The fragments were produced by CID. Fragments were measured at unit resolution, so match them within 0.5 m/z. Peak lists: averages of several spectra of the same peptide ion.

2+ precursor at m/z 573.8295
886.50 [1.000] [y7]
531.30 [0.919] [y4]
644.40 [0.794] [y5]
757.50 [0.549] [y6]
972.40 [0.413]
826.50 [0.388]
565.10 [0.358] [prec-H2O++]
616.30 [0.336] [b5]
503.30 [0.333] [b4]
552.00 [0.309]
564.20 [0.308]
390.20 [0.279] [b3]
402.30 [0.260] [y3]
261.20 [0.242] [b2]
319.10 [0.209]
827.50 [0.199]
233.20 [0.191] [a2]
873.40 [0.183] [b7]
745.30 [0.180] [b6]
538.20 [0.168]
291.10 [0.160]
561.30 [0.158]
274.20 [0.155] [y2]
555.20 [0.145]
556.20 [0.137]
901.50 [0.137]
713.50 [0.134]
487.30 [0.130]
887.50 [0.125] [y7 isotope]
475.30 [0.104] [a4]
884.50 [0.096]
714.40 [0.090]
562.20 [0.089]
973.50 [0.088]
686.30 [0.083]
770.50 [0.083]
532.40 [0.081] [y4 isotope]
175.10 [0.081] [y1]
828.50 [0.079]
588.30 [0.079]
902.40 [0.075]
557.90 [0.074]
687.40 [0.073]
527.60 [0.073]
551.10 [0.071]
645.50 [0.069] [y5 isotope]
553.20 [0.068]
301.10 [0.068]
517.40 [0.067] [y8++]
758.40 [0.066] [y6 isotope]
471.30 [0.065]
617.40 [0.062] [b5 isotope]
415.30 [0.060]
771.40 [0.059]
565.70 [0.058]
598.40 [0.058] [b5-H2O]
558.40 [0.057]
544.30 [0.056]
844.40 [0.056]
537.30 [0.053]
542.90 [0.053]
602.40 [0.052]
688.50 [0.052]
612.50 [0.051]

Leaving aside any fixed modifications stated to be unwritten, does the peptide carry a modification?
Modifications to report: none.

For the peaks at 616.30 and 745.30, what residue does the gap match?
A difference of 129.00 is observed; it matches glutamate (E), residue mass 129.04.

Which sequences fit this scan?
IFEILEQVR
Confidence: 99%

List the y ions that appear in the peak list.
y1, y2, y3, y4, y5, y6, y7 and y8.

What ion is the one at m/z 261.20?
Peak at m/z 261.20, assigned b2: the first 2 residues (IF), charge 1+.

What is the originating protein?
Probable NADH-ubiquinone oxidoreductase C947.15c, mitochondrial (SPBC947.15c, O43090), residues 233 to 241.